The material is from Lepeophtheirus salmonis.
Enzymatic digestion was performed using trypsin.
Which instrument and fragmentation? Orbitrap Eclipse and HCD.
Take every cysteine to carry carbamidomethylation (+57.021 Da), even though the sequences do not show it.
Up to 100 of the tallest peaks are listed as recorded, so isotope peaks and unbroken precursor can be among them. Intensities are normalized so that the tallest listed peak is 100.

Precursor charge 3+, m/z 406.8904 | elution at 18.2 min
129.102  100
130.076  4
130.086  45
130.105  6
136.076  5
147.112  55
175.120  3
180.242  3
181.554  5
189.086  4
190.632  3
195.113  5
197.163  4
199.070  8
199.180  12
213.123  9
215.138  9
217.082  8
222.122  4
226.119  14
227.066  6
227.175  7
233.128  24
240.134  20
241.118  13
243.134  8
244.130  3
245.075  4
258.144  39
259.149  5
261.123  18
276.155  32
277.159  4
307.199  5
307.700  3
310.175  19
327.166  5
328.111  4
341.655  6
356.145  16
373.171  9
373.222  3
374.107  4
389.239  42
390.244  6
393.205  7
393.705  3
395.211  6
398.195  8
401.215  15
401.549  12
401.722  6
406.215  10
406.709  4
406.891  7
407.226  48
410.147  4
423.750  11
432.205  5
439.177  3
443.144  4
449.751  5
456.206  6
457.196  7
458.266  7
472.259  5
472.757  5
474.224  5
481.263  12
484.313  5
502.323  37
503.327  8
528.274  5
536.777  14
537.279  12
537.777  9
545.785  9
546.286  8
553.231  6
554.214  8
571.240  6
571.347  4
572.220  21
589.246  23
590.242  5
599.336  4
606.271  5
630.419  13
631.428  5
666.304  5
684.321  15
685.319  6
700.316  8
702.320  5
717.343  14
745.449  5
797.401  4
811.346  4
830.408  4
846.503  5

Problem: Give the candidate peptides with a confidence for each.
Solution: KEDTDKLLEK, near certain

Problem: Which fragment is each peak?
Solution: 129.10 = y1-H2O, 147.11 = y1, 130.09 = y1-NH3, 389.24 = y3, 258.14 = b2, 502.32 = y4, 276.16 = y2, 589.25 = b5, 572.22 = b5-NH3, 240.13 = b2-H2O, 356.15 = b3-NH3, 401.22 = parent-NH3+++, 717.34 = b6, 536.78 = b9++, 241.12 = b2-NH3, 630.42 = y5, 537.28 = b9++ isotope, 481.26 = y8++, 199.18 = internal LL-CO, 401.55 = parent-NH3+++ isotope, 423.75 = y7++, 373.17 = b3, 215.14 = internal LE-CO, 537.78 = b9++ 2nd isotope, 545.79 = y9++, 199.07 = internal DT-H2O, 217.08 = internal DT, 700.32 = b6-NH3, 503.33 = y4 isotope, 243.13 = internal LE, 546.29 = y9++ isotope, 457.20 = b4-NH3, 227.18 = internal LL, 406.89 = parent+++, 390.24 = y3 isotope, 571.24 = b5-H2O, 130.11 = y1-H2O isotope, 456.21 = b4-H2O, 227.07 = internal ED-H2O, 474.22 = b4, 307.20 = y5-NH3++, 745.45 = y6, 259.15 = b2 isotope, 472.26 = b8++, 484.31 = y4-H2O, 472.76 = b8++ isotope, 277.16 = y2 isotope, 189.09 = internal DT-CO, 245.08 = internal ED, 307.70 = y5-NH3++ isotope, 373.22 = y6++, 244.13 = internal DK

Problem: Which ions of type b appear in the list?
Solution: b2, b3, b4, b5, b6, b8 and b9.

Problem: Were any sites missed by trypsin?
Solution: 2 found, after K1 and K6.